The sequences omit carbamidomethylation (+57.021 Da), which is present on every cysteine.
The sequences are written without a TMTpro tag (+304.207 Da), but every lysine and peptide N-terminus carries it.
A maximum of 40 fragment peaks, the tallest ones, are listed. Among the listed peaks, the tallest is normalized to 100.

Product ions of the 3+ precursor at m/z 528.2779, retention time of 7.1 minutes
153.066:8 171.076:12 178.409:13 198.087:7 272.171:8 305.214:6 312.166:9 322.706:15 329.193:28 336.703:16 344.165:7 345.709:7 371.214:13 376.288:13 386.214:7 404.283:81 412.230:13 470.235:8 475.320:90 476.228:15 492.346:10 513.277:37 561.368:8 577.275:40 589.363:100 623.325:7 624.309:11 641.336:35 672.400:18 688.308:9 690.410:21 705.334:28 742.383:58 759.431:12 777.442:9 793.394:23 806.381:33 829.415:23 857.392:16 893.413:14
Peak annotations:
589.363 → b3
475.320 → b2
404.283 → b1
742.383 → y7-CH4SO
577.275 → y5
513.277 → y5-CH4SO
641.336 → y6-CH4SO
806.381 → y7
705.334 → y6
329.193 → y3
829.415 → y8-CH4SO
690.410 → b4
672.400 → b4-H2O
476.228 → y4
893.413 → y8
412.230 → y4-CH4SO
376.288 → a1
759.431 → b5-H2O
312.166 → y3-NH3
777.442 → b5
688.308 → y6-NH3
561.368 → a3
272.171 → y2
344.165 → y6-H2O++
305.214 → tag ion
Peptide call: VANTSTQTM(+15.99)GPR
How sure: 99%
PTMs: oxidation on M9; Explained intensity: 81%; Cleavages seen: 10 of 11; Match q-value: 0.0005; Order not fixed by the main ion series: P11-R12

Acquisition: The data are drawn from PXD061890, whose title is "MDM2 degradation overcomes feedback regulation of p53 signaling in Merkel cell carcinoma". Material from Homo sapiens was analysed. Peptides were generated by digestion with trypsin. For these measurements the instrument was Orbitrap Fusion Lumos and fragmentation was done by HCD.